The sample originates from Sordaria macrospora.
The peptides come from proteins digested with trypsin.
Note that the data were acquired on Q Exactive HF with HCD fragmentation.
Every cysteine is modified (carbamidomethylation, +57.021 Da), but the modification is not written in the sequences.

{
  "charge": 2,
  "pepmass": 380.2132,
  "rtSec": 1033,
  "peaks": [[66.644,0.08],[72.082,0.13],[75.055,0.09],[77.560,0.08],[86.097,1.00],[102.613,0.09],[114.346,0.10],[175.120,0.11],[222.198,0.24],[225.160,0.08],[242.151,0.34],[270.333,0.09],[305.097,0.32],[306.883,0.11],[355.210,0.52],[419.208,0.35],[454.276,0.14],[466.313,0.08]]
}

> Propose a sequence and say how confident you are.
AGLVPM[Oxidation]R, good

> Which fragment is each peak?
- 72.082: immonium V
- 86.097: immonium L/I
- 175.120: y1
- 242.151: b3
- 355.210: y3-CH4SO
- 419.208: y3
- 454.276: y4-CH4SO

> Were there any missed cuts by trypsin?
No missed cleavages.

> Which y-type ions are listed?
y1 and y3.

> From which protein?
dihydroxy-acid dehydratase (SMACR_02748, A0A8S9A2C2), residues 104 to 110.

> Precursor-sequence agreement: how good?
That is an error of +1.3 ppm, since the calculated m/z is 380.2127.